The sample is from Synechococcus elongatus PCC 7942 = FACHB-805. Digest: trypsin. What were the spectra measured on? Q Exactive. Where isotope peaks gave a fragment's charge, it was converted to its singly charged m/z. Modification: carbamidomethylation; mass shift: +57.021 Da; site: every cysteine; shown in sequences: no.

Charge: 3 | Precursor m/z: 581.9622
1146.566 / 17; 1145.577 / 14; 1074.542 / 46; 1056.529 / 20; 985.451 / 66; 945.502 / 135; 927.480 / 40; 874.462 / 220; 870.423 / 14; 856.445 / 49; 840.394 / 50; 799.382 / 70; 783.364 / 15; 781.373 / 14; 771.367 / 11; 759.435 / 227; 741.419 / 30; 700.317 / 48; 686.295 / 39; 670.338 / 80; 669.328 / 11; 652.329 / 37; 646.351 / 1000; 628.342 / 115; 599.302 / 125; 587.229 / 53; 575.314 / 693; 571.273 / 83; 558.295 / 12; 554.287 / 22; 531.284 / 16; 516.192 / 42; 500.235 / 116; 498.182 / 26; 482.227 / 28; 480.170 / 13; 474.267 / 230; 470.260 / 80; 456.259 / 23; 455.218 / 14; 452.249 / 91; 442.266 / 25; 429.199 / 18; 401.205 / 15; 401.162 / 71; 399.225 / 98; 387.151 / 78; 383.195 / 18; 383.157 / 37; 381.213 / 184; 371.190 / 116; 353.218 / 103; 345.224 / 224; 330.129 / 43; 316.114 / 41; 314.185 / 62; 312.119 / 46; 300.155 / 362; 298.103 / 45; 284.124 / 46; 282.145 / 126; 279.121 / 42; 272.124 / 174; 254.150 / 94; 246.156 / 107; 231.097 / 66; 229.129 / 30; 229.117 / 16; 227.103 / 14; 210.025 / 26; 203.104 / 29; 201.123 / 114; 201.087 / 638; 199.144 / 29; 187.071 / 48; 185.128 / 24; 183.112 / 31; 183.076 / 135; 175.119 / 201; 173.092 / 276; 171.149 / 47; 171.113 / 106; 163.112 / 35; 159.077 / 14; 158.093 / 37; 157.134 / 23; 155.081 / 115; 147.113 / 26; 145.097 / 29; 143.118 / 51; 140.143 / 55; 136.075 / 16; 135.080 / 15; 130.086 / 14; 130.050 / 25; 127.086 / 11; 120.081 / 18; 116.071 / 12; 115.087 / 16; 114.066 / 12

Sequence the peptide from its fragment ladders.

The precursor ion at m/z 581.9622 carries charge 3+, so its neutral mass is 1742.865 Da.

y ladder (C-terminus first), start = water + proton (19.018):
y1 175.119: +156.101 = R
y2 246.156: +71.037 = A
y3 345.224: +99.068 = V
y4 474.267: +129.043 = E
y5 575.314: +101.047 = T
y6 646.351: +71.037 = A
y7 759.435: +113.084 = L/I
y8 874.462: +115.027 = D
y9 945.502: +71.040 = A
y10 1074.542: +129.040 = E
y11 1145.577: +71.035 = A
Gap from the last y ion to MH+: 598.30 = a gap (residues unknown)

The b series is read from the N-terminus and starts from a proton (1.007):
b2 201.087: +200.080 = a gap that may be A + E (this step gives no order)
b3 300.155: +99.068 = V
b4 399.225: +99.070 = V
b5 470.260: +71.035 = A
b6 599.302: +129.042 = E
b7 670.338: +71.036 = A
b8 799.382: +129.044 = E
b9 870.423: +71.041 = A
b10 985.451: +115.028 = D

Combined: [200.080 Da]VVAEAEADLATEVAR. These steps give only the mass of each gap. L is written for L/I.

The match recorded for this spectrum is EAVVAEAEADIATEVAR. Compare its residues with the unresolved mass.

200.080 = EA (calculated 200.080)
The whole peptide comes to 1742.869 Da, against 1742.865 measured.

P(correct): 0.99
Assigned peaks: [(646.351, "y6+"), (575.314, "y5+"), (201.087, "b2+"), (300.155, "b3+"), (173.092, "a2+"), (474.267, "y4+"), (759.435, "y7+"), (345.224, "y3+"), (874.462, "y8+"), (175.119, "y1+"), (381.213, "b4-H2O+"), (272.124, "internal-AEA"), (183.076, "b2-H2O+"), (945.502, "y9+"), (282.145, "b3-H2O+"), (599.302, "b6+"), (371.190, "internal-VAEA"), (628.342, "y6-H2O+"), (201.123, "internal-DI-CO"), (246.156, "y2+"), (171.113, "internal-AV"), (399.225, "b4+"), (452.249, "b5-H2O+"), (470.260, "b5+"), (670.338, "b7+"), (387.151, "internal-AEAD"), (799.382, "b8+"), (231.097, "internal-TE"), (985.451, "b10+"), (143.118, "internal-AV-CO"), (856.445, "y8-H2O+"), (187.071, "internal-AD"), (171.149, "internal-VV-CO"), (312.119, "internal-EAE-H2O"), (1074.542, "y10+"), (298.103, "internal-EAD-H2O"), (330.129, "internal-EAE"), (316.114, "internal-EAD"), (927.480, "y9-H2O+"), (158.093, "y1-NH3+"), (652.329, "b7-H2O+"), (229.129, "y2-NH3+"), (741.419, "y7-H2O+"), (203.104, "internal-TE-CO"), (199.144, "internal-VV"), (442.266, "a5+"), (185.128, "internal-IA"), (157.134, "internal-IA-CO"), (456.259, "y4-H2O+"), (1056.529, "y10-H2O+"), (429.199, "internal-EADI"), (229.117, "internal-DI"), (401.205, "internal-DIAT"), (870.423, "b9+"), (781.373, "b8-H2O+"), (1145.577, "y11+"), (159.077, "internal-AD-CO")]